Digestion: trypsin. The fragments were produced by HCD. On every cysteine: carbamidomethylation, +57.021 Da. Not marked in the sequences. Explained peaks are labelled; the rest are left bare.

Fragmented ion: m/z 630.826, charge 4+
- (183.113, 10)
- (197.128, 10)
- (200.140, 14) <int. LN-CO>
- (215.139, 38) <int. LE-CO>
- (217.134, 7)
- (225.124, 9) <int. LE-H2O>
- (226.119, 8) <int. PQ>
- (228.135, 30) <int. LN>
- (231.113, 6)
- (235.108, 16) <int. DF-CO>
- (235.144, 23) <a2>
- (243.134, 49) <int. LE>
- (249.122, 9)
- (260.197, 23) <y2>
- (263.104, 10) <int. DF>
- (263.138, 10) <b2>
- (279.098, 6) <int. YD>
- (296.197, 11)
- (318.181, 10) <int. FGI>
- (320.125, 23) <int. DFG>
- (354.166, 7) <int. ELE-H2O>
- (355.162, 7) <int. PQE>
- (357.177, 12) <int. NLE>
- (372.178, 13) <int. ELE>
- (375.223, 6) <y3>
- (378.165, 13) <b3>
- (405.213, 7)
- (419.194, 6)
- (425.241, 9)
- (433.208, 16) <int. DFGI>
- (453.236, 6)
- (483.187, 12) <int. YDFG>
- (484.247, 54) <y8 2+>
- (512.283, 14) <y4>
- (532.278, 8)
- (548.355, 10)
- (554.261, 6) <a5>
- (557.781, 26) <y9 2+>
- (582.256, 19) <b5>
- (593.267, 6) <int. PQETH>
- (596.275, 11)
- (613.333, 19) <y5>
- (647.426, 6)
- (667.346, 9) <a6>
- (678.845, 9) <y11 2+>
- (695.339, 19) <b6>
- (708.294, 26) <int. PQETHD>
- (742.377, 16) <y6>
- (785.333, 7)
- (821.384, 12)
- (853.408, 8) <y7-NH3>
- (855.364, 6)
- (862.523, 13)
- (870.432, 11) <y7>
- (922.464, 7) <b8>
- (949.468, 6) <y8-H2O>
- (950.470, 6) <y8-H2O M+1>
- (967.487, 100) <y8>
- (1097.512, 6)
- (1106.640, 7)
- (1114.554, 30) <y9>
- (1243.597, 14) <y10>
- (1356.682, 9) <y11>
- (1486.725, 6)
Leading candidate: VYDFGILNLELEFPQETHDLK 0.99
Modifications: none; Chemical formula: C117H174N26O36; Share of listed intensity explained: 81%; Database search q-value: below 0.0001; Order not shown by the fragments: V1-Y2, F4-G5, L7-N8, L9-E10, L20-K21